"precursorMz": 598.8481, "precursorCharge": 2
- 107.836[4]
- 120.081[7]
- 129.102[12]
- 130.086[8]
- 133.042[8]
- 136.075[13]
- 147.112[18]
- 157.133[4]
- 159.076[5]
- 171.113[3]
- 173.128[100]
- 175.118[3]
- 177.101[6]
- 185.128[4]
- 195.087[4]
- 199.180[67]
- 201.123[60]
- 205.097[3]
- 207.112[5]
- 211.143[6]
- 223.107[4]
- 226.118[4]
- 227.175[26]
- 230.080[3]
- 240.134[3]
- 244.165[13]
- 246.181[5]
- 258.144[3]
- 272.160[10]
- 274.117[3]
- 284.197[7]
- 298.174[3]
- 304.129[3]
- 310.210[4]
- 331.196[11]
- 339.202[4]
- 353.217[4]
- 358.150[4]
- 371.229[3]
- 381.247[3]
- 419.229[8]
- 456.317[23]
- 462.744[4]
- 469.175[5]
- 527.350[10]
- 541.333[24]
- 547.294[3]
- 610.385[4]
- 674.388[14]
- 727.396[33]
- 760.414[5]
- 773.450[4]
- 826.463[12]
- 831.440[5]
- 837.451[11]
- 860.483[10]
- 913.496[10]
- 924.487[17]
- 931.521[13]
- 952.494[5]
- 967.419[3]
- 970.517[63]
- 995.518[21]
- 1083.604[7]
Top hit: LLGSVGEPISPK, probability 0.99
PTMs: none
Molecular formula: C54H93N13O17
Monoisotopic mass: 1195.6812 Da
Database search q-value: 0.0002
From protein: Acetyl-coenzyme A synthetase (AXG93_868s1380, A0A176VK83)
Location: 435-446
Stretches of unproven order: G6-E7, P8-I9
Assignments:
- 107.836[4] "n/a"
- 120.081[7] "n/a"
- 129.102[12] "y1-H2O+"
- 130.086[8] "y1-NH3+"
- 133.042[8] "n/a"
- 136.075[13] "n/a"
- 147.112[18] "y1+"
- 157.133[4] "n/a"
- 159.076[5] "n/a"
- 171.113[3] "internal LG"
- 173.128[100] "n/a"
- 175.118[3] "n/a"
- 177.101[6] "n/a"
- 185.128[4] "n/a"
- 195.087[4] "n/a"
- 199.180[67] "a2+"
- 201.123[60] "n/a"
- 205.097[3] "n/a"
- 207.112[5] "n/a"
- 211.143[6] "internal PI"
- 223.107[4] "n/a"
- 226.118[4] "n/a"
- 227.175[26] "b2+"
- 230.080[3] "n/a"
- 240.134[3] "internal LGS-H2O"
- 244.165[13] "y2+"
- 246.181[5] "n/a"
- 258.144[3] "internal LGS"
- 272.160[10] "n/a"
- 274.117[3] "n/a"
- 284.197[7] "b3+"
- 298.174[3] "internal PIS"
- 304.129[3] "n/a"
- 310.210[4] "n/a"
- 331.196[11] "y3+"
- 339.202[4] "n/a"
- 353.217[4] "b4-H2O+"
- 358.150[4] "n/a"
- 371.229[3] "b4+"
- 381.247[3] "n/a"
- 419.229[8] "n/a"
- 456.317[23] "n/a"
- 462.744[4] "n/a"
- 469.175[5] "n/a"
- 527.350[10] "n/a"
- 541.333[24] "y5+"
- 547.294[3] "n/a"
- 610.385[4] "n/a"
- 674.388[14] "n/a"
- 727.396[33] "y7+"
- 760.414[5] "n/a"
- 773.450[4] "n/a"
- 826.463[12] "y8+"
- 831.440[5] "n/a"
- 837.451[11] "n/a"
- 860.483[10] "n/a"
- 913.496[10] "y9+"
- 924.487[17] "n/a"
- 931.521[13] "n/a"
- 952.494[5] "n/a"
- 967.419[3] "n/a"
- 970.517[63] "y10+"
- 995.518[21] "n/a"
- 1083.604[7] "y11+"
Likely also present: SLASYM(+15.99)APLVK, 2+, precursor 598.32. Ions: 201.12: b2+; 246.18: y2+; 272.16: b3+; 456.32: y4+; 527.35: y5+; 674.39: y6+; 837.45: y7+; 924.49: y8+; 995.52: y9+

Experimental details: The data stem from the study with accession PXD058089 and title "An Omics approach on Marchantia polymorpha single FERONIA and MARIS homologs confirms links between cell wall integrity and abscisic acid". The sample comes from Marchantia polymorpha. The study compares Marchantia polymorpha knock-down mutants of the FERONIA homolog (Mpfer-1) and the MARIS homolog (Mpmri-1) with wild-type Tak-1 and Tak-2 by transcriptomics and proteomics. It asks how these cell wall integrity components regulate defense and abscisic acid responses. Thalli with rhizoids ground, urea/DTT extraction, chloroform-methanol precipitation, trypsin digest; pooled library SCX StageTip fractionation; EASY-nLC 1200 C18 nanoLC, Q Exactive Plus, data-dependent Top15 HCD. Sample details: run type: fraction series; material: thallus with rhizoids; pooled conditions: Tak-1, Tak-2, Mpfer-1, Mpmri-1; extract: strong cation exchange fractionation; fraction: SCX fraction 6. The protein sample was treated with trypsin for digestion. The measurements used Q Exactive Plus as the mass spectrometer and HCD for fragmentation.